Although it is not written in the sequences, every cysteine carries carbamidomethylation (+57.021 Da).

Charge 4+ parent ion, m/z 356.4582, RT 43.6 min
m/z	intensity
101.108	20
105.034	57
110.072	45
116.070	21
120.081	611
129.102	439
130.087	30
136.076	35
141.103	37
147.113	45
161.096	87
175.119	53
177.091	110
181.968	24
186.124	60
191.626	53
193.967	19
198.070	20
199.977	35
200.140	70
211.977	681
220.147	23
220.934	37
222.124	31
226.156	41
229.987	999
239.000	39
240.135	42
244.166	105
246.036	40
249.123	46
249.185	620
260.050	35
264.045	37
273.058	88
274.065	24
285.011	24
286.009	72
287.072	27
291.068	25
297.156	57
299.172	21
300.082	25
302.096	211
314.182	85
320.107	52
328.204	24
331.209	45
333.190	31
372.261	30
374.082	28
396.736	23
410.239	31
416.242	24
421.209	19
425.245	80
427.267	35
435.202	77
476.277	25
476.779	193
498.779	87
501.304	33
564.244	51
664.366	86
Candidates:
* KQGIFGKYEKPK: 99%
PTMs: none
Formula: C67H107N17O17
Calculated mass: 1421.8031 Da
Mass error: +0.4 ppm
Explained intensity: 33%
Source protein: Echinoderm microtubule-associated protein-like 4 (Eml4, Q3UMY5)
Position in protein: 457-468
Species: Mus musculus
Measured neutral mass: 1421.804 Da
Labelled peaks: 101.108 -> a(1) | 120.081 -> b(2)-H2O 2+ | 129.102 -> y(1)-H2O | 130.087 -> y(1)-NH3 | 136.076 -> imm. Y | 147.113 -> y(1) | 222.124 -> y(5) 3+ | 226.156 -> y(2)-H2O | 240.135 -> b(2)-NH3 | 244.166 -> y(2) | 297.156 -> b(3)-NH3 | 299.172 -> int. QGI | 314.182 -> b(3) | 333.190 -> int. FGK | 372.261 -> y(3) | 396.736 -> y(6) 2+ | 410.239 -> b(4)-NH3 | 416.242 -> y(7)-H2O 2+ | 421.209 -> int. KYE | 425.245 -> y(7) 2+ | 427.267 -> b(4) | 498.779 -> y(8) 2+ | 501.304 -> y(4) | 664.366 -> y(5)

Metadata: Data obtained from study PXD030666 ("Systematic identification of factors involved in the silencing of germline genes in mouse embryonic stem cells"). Sample from Mus musculus. The study seeks factors that silence germline genes in mouse embryonic stem cells, using a genome-wide CRISPR knockout screen with a Dazl-GFP reporter. For proteomics, endogenous USP7 was immunoprecipitated from wild-type and Usp7-knockout embryonic stem cells in three independent experiments. The knockout cells serve as the negative control for identifying USP7 interactors. Recorded for this sample: material: embryonic stem cells; genotype: Usp7 knockout; treatment: anti-USP7 immunoprecipitation; extract: USP7 immunoprecipitate. The sample was digested using trypsin. Instrument = Q Exactive Plus.